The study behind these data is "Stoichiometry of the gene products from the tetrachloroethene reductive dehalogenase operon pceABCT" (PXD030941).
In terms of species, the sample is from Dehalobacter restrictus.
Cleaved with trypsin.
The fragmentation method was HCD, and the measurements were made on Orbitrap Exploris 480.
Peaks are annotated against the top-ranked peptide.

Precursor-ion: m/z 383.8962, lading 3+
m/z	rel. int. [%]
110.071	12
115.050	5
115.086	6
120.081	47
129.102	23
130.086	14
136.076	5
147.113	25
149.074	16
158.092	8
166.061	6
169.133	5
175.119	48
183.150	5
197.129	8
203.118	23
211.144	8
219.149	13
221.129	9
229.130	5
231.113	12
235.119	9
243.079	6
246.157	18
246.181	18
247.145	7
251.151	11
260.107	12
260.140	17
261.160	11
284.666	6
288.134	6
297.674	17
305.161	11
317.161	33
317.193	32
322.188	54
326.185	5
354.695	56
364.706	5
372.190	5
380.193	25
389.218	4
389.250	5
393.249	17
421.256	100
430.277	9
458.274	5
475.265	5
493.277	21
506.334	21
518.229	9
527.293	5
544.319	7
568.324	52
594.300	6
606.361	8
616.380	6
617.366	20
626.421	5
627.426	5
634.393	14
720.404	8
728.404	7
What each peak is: 175.12 (y1); 317.19 (y3); 380.19 (b3); 493.28 (b4); 246.16 (y2); 110.07 (imm(H)); 251.15 (b2); 430.28 (y4); 158.09 (y1-NH3); 606.36 (b5); 720.40 (b6); 544.32 (y5); 247.15 (b4++); 229.13 (y2-NH3); 527.29 (y5-NH3); 475.27 (b4-H2O)
Candidate peptides:
- IHEILNIAAR, firm
Chemical formula: C51H88N16O14
Calculated mass: 1148.6666 Da
Matched intensity: 23%
Backbone bonds with an ion: 8 of 9
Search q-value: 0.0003
From protein: Phenylacetate-coenzyme A ligase (GQ588_11140, A0A857DII4)
Organism: Dehalobacter restrictus
Observed mass: 1148.667 Da
Order taken from the database: I1-H2